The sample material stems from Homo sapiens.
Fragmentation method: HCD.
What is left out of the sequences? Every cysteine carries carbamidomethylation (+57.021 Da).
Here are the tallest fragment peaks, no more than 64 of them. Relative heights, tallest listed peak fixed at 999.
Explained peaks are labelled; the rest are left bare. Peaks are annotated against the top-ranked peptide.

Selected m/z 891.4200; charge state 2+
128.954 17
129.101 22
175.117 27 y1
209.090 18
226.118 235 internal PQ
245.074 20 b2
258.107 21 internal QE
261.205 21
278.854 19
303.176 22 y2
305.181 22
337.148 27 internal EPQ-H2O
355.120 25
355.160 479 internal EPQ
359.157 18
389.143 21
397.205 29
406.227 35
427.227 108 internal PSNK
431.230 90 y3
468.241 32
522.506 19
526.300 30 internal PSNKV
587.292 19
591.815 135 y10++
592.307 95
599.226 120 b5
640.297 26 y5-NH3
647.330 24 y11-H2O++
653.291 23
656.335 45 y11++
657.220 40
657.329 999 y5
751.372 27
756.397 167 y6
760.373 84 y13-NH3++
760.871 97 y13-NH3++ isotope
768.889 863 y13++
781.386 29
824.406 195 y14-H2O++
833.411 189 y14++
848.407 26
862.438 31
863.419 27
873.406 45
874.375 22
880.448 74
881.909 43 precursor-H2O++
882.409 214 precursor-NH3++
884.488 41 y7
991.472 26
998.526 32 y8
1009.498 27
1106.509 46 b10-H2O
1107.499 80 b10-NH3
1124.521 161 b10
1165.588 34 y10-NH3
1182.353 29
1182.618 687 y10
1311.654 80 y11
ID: DEPQEPSNKVPEQQR via the M+1 peak [fairly high, 90%]
Intensity explained: 87%; Protein: Nucleoprotein TPR (TPR, P12270); Location: 1629-1643; Measured neutral mass: 1780.825 Da (M+1 peak); Residues whose order the peaks leave open: P3-Q4, P6-S7, P11-E12